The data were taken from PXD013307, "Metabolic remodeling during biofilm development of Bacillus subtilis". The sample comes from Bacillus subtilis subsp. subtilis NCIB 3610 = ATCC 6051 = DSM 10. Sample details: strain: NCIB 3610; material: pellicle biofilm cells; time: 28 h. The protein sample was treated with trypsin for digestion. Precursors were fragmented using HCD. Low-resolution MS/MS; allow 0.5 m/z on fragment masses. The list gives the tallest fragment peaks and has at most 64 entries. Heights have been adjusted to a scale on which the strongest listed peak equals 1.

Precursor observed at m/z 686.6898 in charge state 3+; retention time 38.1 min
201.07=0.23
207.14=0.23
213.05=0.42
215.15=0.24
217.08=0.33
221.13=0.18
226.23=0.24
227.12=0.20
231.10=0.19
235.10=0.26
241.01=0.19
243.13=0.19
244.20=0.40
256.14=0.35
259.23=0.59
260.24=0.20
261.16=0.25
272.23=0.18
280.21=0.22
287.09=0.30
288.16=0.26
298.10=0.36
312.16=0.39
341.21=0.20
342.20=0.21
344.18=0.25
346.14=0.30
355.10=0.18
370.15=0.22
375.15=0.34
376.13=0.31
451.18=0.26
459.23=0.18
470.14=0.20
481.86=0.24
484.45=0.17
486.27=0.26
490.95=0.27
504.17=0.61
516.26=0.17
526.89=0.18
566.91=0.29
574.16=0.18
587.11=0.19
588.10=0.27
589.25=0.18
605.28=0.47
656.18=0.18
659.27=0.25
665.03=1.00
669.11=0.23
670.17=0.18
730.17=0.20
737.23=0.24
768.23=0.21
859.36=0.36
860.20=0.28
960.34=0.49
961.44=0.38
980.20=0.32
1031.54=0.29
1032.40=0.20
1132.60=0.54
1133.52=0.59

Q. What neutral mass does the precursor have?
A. 2057.048 Da, which is the difference m/z − 1.00728 multiplied by 3.

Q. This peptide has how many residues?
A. A total of 19 residues.

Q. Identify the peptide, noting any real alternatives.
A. {"LSEETGIPVTATGDVHYIR": "99%"}

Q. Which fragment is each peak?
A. 451.18 is y3 +YIR; 226.23 is y3++; 588.10 is y4 +H; 344.18 is y5++ +V; 859.36 is y7 +GD; 960.34 is y8 +T; 1031.54 is y9 +A; 516.26 is y9++; 1132.60 is y10 +T; 566.91 is y10++; 665.03 is y12++ +PV; 201.07 is b2 +LS; 459.23 is b4 +EE; 730.17 is b7 +TGI; 312.16 is b3-H2O; 961.44 is y8 isotope; 1032.40 is y9 isotope

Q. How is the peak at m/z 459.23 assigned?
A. Assignment for m/z 459.23: b4, i.e. the first 4 residues (LSEE), charge 1+.

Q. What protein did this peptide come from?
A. DNA polymerase III subunit alpha (dnaE, O34623), residues 180 to 198.

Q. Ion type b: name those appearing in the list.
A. b2, b4 and b7.

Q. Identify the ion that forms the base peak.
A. The peak at m/z 665.03 comes from y12++, that is, the last 12 residues (PVTATGDVHYIR), charge 2+.